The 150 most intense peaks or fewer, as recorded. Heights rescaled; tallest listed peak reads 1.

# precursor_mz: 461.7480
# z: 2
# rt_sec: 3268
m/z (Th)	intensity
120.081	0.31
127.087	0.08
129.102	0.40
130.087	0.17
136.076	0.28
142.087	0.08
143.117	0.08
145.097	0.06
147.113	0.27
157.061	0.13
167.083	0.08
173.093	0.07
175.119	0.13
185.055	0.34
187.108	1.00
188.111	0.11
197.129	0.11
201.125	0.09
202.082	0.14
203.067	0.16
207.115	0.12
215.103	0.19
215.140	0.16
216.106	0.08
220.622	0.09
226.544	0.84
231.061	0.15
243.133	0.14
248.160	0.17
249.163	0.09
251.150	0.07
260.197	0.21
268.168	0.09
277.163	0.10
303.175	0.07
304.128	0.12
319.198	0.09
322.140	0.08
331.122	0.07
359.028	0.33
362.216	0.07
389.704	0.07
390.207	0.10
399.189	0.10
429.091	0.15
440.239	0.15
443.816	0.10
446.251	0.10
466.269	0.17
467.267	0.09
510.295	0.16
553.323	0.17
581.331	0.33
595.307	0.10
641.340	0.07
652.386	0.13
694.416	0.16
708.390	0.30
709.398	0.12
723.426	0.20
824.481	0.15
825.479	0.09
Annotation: 147.11: y1+ +K; 248.16: y2+ +T; 319.20: y3+ +A; 466.27: y4+ +F; 595.31: y5+ +E; 708.39: y6+ +L; 215.10: b2+ +DV; 129.10: y1-H2O+; 130.09: y1-NH3+; 187.11: a2+; 120.08: imm. F; 188.11: a2+ isotope; 709.40: y6+ isotope
Ranking: {"DVLEFATK": "99%"}
Modifications: none | Chemical formula: C42H67N9O14 | Theoretical neutral mass: 921.4807 Da | Explained intensity: 33% | Cleavages seen: 6 of 7 | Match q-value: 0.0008 | Observed mass: 921.481 Da
Likely interfering peptide: SNEILTAVIHGAR, charge 3, m/z 460.92; its peaks: 175.12: y1+; 202.08: b2+; 303.18: y3+; 331.12: b3+; 440.24: y4+; 553.32: y5+; 652.39: y6+; 723.43: y7+

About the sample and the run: Taxon: Fomitopsis pinicola. Proteolysis: trypsin. Spectra from Orbitrap Exploris 480.